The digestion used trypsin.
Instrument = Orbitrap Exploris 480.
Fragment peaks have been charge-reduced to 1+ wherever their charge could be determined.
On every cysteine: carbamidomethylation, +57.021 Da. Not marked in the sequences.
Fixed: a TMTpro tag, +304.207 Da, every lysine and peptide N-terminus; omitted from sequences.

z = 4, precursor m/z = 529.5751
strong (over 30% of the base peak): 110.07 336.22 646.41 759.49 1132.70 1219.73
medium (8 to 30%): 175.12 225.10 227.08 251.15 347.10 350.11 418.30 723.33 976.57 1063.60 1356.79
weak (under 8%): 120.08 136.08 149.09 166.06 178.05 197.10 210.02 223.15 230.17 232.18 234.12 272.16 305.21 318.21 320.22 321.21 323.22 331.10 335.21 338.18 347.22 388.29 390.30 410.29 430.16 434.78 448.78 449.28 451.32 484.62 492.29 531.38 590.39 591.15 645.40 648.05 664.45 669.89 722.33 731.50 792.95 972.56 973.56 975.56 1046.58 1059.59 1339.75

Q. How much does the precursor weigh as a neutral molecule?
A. 2114.271 Da, from (m/z − 1.00728) × 4.

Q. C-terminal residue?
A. R, arginine.

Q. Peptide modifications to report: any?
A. No reportable modification.

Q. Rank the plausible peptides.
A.
- LIDLHSPSEIVKR (99%)

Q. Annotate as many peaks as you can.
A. 110.07 immonium H | 175.12 y1 | 197.10 int HS-CO | 223.15 int LH-CO | 225.10 int HS | 251.15 int LH | 305.21 intact tag | 338.18 int LHS | 390.30 a1 | 410.29 y4²⁺ | 418.30 b1 | 448.78 b5²⁺ | 492.29 b6²⁺ | 531.38 b2 | 590.39 y2-NH3 | 646.41 b3 | 669.89 y9-H2O²⁺ | 731.50 a4 | 759.49 b4 | 792.95 y11²⁺ | 1132.70 y7 | 1219.73 y8 | 1339.75 y9-NH3 | 1356.79 y9

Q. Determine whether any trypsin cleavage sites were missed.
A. 1 left uncut: after K12.

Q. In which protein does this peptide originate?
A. Small ribosomal subunit protein uS10 (Rps20l3, A0A8I6AG52), residues 134 to 146.